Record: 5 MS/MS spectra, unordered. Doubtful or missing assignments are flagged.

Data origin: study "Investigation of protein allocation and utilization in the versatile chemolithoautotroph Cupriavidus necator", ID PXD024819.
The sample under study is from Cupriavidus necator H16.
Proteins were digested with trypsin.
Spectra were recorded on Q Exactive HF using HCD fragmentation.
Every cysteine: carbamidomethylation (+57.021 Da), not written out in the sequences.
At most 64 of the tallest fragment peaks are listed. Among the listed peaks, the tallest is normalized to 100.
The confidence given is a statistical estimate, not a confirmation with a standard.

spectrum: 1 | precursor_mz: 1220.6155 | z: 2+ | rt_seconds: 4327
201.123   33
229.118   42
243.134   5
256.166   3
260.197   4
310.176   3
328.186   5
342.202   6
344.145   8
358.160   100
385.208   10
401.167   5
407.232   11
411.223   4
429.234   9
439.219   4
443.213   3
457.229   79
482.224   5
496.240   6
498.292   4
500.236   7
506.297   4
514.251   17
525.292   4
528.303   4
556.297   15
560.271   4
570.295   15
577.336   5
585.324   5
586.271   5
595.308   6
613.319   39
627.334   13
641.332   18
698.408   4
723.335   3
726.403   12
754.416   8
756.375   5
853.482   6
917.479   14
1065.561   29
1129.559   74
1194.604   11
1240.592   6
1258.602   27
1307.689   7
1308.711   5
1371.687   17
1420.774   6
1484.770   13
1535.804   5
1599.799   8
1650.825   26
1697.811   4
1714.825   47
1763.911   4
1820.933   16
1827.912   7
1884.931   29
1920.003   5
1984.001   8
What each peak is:
| m/z | ion |
|---|---|
| 260.197 | y2 |
| 407.232 | y3 |
| 570.295 | y4 |
| 641.332 | y5 |
| 754.416 | y6 |
| 917.479 | y7 |
| 1129.559 | y9 |
| 1258.602 | y10 |
| 1371.687 | y11 |
| 1484.770 | y12 |
| 1599.799 | y13 |
| 1714.825 | y14 |
| 1827.912 | y15 |
| 1884.931 | y16 |
| 1984.001 | y17 |
| 229.118 | b2 |
| 358.160 | b3 |
| 457.229 | b4 |
| 556.297 | b5 |
| 613.319 | b6 |
| 726.403 | b7 |
| 506.297 | y4-CH4SO |
| 577.336 | y5-CH4SO |
| 853.482 | y7-CH4SO |
| 1065.561 | y9-CH4SO |
| 1194.604 | y10-CH4SO |
| 1240.592 | y10-H2O |
| 1307.689 | y11-CH4SO |
| 1420.774 | y12-CH4SO |
| 1535.804 | y13-CH4SO |
| 1650.825 | y14-CH4SO |
| 1697.811 | y14-NH3 |
| 1763.911 | y15-CH4SO |
| 1820.933 | y16-CH4SO |
| 1920.003 | y17-CH4SO |
| 439.219 | b4-H2O |
| 595.308 | b6-H2O |
| 201.123 | a2 |
| 429.234 | a4 |
| 528.303 | a5 |
| 585.324 | a6 |
| 698.408 | a7 |
| 243.134 | internal-IE |
| 256.166 | internal-VVG |
| 310.176 | internal-EVV-H2O |
| 328.186 | internal-EVV |
| 342.202 | internal-IEV |
| 344.145 | internal-IN[Deamidated]D |
| 385.208 | internal-EVVG |
| 401.167 | internal-GIN[Deamidated]D |
| 560.271 | internal-PDYLA |
| 723.335 | internal-PDYLAY |
Interpretation: DIEVVGIN[Deamidated]DLLEPDYLAYM[Oxidation]LK
Est. probability: 0.99
Runners-up: none found

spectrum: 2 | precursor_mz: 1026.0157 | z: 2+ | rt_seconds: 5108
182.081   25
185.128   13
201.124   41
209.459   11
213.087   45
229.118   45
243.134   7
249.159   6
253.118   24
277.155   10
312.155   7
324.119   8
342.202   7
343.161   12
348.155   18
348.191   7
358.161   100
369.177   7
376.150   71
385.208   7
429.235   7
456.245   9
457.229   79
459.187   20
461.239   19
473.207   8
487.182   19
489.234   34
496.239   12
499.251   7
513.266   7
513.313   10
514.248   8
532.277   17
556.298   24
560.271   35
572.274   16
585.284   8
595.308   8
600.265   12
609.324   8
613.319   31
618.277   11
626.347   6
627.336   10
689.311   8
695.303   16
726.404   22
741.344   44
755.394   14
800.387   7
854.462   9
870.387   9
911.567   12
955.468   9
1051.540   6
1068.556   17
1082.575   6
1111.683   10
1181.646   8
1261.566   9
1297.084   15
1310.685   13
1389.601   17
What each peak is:
| m/z | ion |
|---|---|
| 182.081 | y1 |
| 253.118 | y2 |
| 741.344 | y6 |
| 870.387 | y7 |
| 229.118 | b2 |
| 358.161 | b3 |
| 457.229 | b4 |
| 556.298 | b5 |
| 613.319 | b6 |
| 726.404 | b7 |
| 955.468 | b9 |
| 1068.556 | b10 |
| 1181.646 | b11 |
| 1310.685 | b12 |
| 348.191 | y3-H2O |
| 595.308 | b6-H2O |
| 1051.540 | b10-NH3 |
| 201.124 | a2 |
| 429.235 | a4 |
| 185.128 | internal-LA |
| 213.087 | internal-PD |
| 243.134 | internal-IE |
| 249.159 | internal-YL-CO |
| 277.155 | internal-YL |
| 342.202 | internal-IEV |
| 343.161 | internal-IND |
| 376.150 | internal-PDY |
| 385.208 | internal-EVVG |
| 456.245 | internal-INDL |
| 489.234 | internal-PDYL |
| 560.271 | internal-PDYLA |
Interpretation: DIEVVGINDLLEPDYLAY
Est. probability: 0.99
Runners-up: none found

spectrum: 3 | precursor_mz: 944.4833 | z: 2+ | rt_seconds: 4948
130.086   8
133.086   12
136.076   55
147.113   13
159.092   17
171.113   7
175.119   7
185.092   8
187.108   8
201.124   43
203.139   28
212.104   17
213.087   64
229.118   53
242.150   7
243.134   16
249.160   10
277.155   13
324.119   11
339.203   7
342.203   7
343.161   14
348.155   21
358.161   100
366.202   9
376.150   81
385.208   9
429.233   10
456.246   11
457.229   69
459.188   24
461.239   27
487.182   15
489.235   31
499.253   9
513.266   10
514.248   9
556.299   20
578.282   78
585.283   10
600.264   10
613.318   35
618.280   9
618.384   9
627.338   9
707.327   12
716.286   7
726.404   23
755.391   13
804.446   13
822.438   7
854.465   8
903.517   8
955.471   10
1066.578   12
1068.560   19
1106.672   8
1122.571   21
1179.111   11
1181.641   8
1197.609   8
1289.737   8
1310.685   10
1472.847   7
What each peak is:
| m/z | ion |
|---|---|
| 203.139 | y2 |
| 366.202 | y3 |
| 578.282 | y5 |
| 707.327 | y6 |
| 229.118 | b2 |
| 358.161 | b3 |
| 457.229 | b4 |
| 556.299 | b5 |
| 613.318 | b6 |
| 726.404 | b7 |
| 955.471 | b9 |
| 1068.560 | b10 |
| 1181.641 | b11 |
| 1310.685 | b12 |
| 822.438 | b8-H2O |
| 201.124 | a2 |
| 429.233 | a4 |
| 171.113 | internal-GI |
| 185.092 | internal-PD-CO |
| 213.087 | internal-PD |
| 243.134 | internal-IE |
| 249.160 | internal-YL-CO |
| 277.155 | internal-YL |
| 342.203 | internal-IEV |
| 343.161 | internal-IND |
| 376.150 | internal-PDY |
| 385.208 | internal-EVVG |
| 456.246 | internal-INDL |
| 489.235 | internal-PDYL |
| 136.076 | imm Y |
Interpretation: DIEVVGINDLLEPDYLA
Est. probability: 0.99
Runners-up: none found

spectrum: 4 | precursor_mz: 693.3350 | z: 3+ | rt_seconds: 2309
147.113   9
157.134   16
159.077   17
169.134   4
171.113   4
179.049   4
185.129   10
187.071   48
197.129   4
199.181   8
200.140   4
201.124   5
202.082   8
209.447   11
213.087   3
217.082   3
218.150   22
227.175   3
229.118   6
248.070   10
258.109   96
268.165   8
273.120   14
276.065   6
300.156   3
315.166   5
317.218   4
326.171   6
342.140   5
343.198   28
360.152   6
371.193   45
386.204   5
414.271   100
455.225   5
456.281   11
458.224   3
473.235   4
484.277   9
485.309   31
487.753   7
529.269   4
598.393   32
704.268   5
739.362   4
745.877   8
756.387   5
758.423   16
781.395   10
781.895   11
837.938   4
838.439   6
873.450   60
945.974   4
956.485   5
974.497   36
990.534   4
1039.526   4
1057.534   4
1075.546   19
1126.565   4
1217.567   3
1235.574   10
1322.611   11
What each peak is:
| m/z | ion |
|---|---|
| 147.113 | y1 |
| 218.150 | y2 |
| 317.218 | y3 |
| 414.271 | y4 |
| 485.309 | y5 |
| 598.393 | y6 |
| 758.423 | y7 |
| 873.450 | y8 |
| 974.497 | y9 |
| 487.753 | y9 2+ |
| 1075.546 | y10 |
| 1235.574 | y11 |
| 1322.611 | y12 |
| 187.071 | b2 |
| 258.109 | b3 |
| 371.193 | b4 |
| 484.277 | b5 |
| 756.387 | b8 |
| 200.140 | y2-H2O |
| 201.124 | y2-NH3 |
| 956.485 | y9-H2O |
| 1057.534 | y10-H2O |
| 529.269 | y10-H2O 2+ |
| 1217.567 | y11-H2O |
| 739.362 | b8-NH3 |
| 159.077 | a2 |
| 343.198 | a4 |
| 456.281 | a5 |
| 157.134 | internal-AI-CO |
| 169.134 | internal-PV-CO |
| 171.113 | internal-VA |
| 185.129 | internal-AI |
| 197.129 | internal-PV |
| 199.181 | internal-II-CO |
| 202.082 | internal-SN |
| 217.082 | internal-TN[Deamidated] |
| 227.175 | internal-II |
| 248.070 | internal-SC |
| 268.165 | internal-APV |
| 273.120 | internal-SNA |
| 276.065 | internal-N[Deamidated]C |
| 315.166 | internal-ISN |
| 360.152 | internal-SNAS |
| 386.204 | internal-ISNA |
Interpretation: GEAIISNASCTTN[Deamidated]CLAPVAK
Est. probability: 0.99
Runners-up: none found

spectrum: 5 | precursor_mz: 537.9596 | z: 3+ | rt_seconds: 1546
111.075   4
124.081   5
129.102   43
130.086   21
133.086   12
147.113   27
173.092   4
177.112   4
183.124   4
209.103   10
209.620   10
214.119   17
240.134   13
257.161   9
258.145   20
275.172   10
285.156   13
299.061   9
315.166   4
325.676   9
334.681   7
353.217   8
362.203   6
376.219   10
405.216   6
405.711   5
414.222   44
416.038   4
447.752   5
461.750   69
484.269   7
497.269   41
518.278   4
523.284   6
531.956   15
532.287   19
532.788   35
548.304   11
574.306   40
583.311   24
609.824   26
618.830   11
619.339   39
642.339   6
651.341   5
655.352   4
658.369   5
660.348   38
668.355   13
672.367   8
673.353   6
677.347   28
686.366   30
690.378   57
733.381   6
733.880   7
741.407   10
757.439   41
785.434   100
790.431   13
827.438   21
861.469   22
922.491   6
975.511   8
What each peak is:
| m/z | ion |
|---|---|
| 147.113 | y1 |
| 275.172 | y2 |
| 376.219 | y3 |
| 548.304 | y5 |
| 619.339 | y6 |
| 690.378 | y7 |
| 827.438 | y8 |
| 414.222 | y8 2+ |
| 183.124 | b1 |
| 484.269 | b4 |
| 686.366 | b6 |
| 785.434 | b7 |
| 922.491 | b8 |
| 461.750 | b8 2+ |
| 497.269 | b9 2+ |
| 532.788 | b10 2+ |
| 583.311 | b11 2+ |
| 618.830 | b12 2+ |
| 733.381 | b14 2+ |
| 129.102 | y1-H2O |
| 130.086 | y1-NH3 |
| 257.161 | y2-H2O |
| 258.145 | y2-NH3 |
| 672.367 | y7-H2O |
| 673.353 | y7-NH3 |
| 405.216 | y8-H2O 2+ |
| 405.711 | y8-NH3 2+ |
| 668.355 | b6-H2O |
| 334.681 | b6-H2O 2+ |
| 975.511 | b9-H2O |
| 574.306 | b11-H2O 2+ |
| 609.824 | b12-H2O 2+ |
| 660.348 | b13-H2O 2+ |
| 658.369 | a6 |
| 757.439 | a7 |
| 531.956 | p-H2O 3+ |
| 532.287 | p-NH3 3+ |
| 173.092 | internal-AT |
| 209.103 | internal-HA |
| 315.166 | internal-AATA |
| 733.880 | b14 2+ M+1 |
Interpretation: [Delta:H(2)C(2)]-RGLMTTVHAATATQK
Est. probability: 0.55
Runners-up: none found